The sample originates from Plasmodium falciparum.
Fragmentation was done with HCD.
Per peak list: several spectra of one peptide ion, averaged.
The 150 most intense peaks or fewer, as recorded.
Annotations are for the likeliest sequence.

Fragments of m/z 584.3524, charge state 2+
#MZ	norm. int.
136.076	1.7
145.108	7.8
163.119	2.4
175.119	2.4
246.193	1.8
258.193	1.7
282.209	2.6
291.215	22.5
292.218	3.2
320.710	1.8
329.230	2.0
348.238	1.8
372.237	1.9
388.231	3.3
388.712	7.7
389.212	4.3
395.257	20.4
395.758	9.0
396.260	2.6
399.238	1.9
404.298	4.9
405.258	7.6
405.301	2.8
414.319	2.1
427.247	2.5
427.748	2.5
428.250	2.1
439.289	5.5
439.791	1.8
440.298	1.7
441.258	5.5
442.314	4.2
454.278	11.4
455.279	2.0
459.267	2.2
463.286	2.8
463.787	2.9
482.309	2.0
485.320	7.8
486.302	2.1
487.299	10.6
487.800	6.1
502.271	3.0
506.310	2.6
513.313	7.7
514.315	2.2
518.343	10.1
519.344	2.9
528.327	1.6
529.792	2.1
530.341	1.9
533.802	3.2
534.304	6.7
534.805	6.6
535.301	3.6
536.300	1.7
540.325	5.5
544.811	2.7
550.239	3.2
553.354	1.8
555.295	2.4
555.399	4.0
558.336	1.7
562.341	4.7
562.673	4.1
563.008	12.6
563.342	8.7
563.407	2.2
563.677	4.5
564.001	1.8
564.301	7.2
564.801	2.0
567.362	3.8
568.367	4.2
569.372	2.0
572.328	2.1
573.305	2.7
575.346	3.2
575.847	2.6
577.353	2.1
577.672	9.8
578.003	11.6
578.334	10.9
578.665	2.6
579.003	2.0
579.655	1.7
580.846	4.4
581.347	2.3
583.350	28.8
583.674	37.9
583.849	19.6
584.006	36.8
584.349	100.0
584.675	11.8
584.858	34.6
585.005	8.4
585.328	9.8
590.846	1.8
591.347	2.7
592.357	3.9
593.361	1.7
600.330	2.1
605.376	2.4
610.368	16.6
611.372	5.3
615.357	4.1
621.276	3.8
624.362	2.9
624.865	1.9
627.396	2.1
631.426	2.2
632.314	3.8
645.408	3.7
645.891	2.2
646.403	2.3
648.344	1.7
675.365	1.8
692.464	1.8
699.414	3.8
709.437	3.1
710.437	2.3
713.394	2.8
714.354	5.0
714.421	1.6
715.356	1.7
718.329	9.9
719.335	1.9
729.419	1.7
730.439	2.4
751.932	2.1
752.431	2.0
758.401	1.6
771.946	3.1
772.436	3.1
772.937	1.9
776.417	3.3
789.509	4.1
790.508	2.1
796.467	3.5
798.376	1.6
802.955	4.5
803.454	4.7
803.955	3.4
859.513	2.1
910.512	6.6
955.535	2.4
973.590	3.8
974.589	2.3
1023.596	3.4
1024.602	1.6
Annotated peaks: [(136.076, "imm. Y"), (145.108, "cleaved tag"), (258.193, "b1+"), (291.215, "y1+"), (292.218, "y1+ isotope"), (372.237, "b2+"), (441.258, "b3-H2O+"), (454.278, "y2+"), (455.279, "y2+ isotope"), (459.267, "b3+"), (530.341, "a4+"), (540.325, "b4-H2O+"), (558.336, "b4+"), (575.346, "precursor-H2O++"), (575.847, "precursor-H2O++ isotope"), (584.349, "precursor++"), (584.858, "precursor++ isotope"), (592.357, "y4-H2O+"), (593.361, "y4-H2O+ isotope"), (610.368, "y4+"), (611.372, "y4+ isotope"), (615.357, "b5+"), (709.437, "y5+"), (710.437, "y5+ isotope"), (714.421, "b6+"), (796.467, "y6+"), (910.512, "y7+")]
Match: (+144.10)-INSVGVYK(+144.10), 99%
Mods: an iTRAQ 4-plex tag on the N-terminus and an iTRAQ 4-plex tag on K8
Intensity explained: 31%
Backbone bonds with an ion: 7 of 7